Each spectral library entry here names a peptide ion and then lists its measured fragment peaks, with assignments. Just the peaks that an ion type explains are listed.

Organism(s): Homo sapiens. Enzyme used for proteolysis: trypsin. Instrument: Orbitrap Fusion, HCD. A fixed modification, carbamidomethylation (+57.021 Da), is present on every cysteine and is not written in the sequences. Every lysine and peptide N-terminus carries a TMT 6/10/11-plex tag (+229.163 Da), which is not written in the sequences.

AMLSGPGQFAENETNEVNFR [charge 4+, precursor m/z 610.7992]
120.080 622 imm F
175.118 317 y1
230.169 999 intact tag
283.139 254 int. PGQ
301.206 247 b1
322.187 138 y2
340.161 101 int. GPGQ
419.204 123 y3-NH3
432.247 583 b2
436.233 292 y3
535.298 419 y4
545.333 338 b3
614.352 118 b4-H2O
664.344 210 y5
671.377 143 b5-H2O
689.384 891 b5
778.384 365 y6
862.406 94 y7-NH3
879.429 270 y7
971.523 184 b8
How sure: 99%

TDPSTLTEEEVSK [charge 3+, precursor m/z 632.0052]
203.103 60 int. TE-CO
213.086 93 int. DP
230.170 999 intact tag
231.097 223 int. TE
241.081 150 int. EE-H2O
259.092 124 int. EE
331.215 81 b1
376.275 633 y1
446.243 624 b2
463.307 971 y2
562.375 366 y3
612.319 143 b4-H2O
630.327 198 b4
691.417 180 y4
703.377 107 a5
713.366 271 b5-H2O
731.376 424 b5
802.455 54 y5-H2O
820.463 185 y5
826.447 51 b6-H2O
844.459 178 b6
927.497 129 b7-H2O
945.512 95 b7
949.496 57 y6
1074.544 75 b8
How sure: 99%

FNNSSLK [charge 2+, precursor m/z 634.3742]
120.081 40 imm F
230.170 999 intact tag
349.241 100 a1
376.275 311 y1
377.238 90 b1
489.359 89 y2
491.283 75 b2
576.394 94 y3
605.325 82 b3
625.373 41 prec-H2O^2
625.865 85 prec-NH3^2
663.427 117 y4
664.361 34 a4
692.356 95 b4
777.466 73 y5
779.390 118 b5
864.478 32 a6
874.468 46 b6-H2O
891.502 119 y6
892.482 131 b6
How sure: 99%

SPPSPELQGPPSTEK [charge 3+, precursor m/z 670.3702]
155.081 229 int. GP
157.097 72 int. PS-CO
185.092 80 int. PS
186.087 66 int. QG
195.113 60 int. PP
199.107 124 int. PE-CO
227.102 382 int. PE
230.170 641 intact tag
242.150 74 int. LQ
282.145 170 int. PPS
289.208 59 a1
317.201 270 b1
340.187 89 int. PEL
376.275 443 y1
395.729 254 y5^2
444.255 748 y6^2
505.319 298 y2
508.240 218 int. PPSPE
570.345 114 a4
580.330 287 b4-H2O
598.339 778 b4
606.368 345 y3
621.322 89 int. PPSPEL
693.398 413 y4
772.435 63 y5-H2O
790.449 999 y5
796.437 149 a6
824.434 848 b6
887.503 368 y6
937.524 140 b7
944.527 356 y7
1037.578 56 a8
1055.551 50 y8-NH3
1065.578 107 b8
1122.609 104 b9
How sure: 99%

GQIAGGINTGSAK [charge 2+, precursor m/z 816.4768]
230.170 999 intact tag
259.197 59 a1
287.191 283 b1
376.275 401 y1
387.255 325 a2
415.249 931 b2
447.313 260 y2
500.337 417 a3
528.332 485 b3
534.344 129 y3
571.379 81 a4
591.364 244 y4
599.369 402 b4
656.391 178 b5
685.422 46 a6
692.412 202 y5
713.414 433 b6
789.428 69 y6-NH3
798.497 164 a7
806.457 304 y6
826.492 251 b7
919.539 79 y7
940.547 199 b8
976.563 118 y8
1033.583 334 y9
1041.594 127 b9
1098.618 55 b10
1104.619 370 y10
1157.652 52 a11
1185.630 90 b11
1217.701 127 y11
1256.668 83 b12
How sure: 99%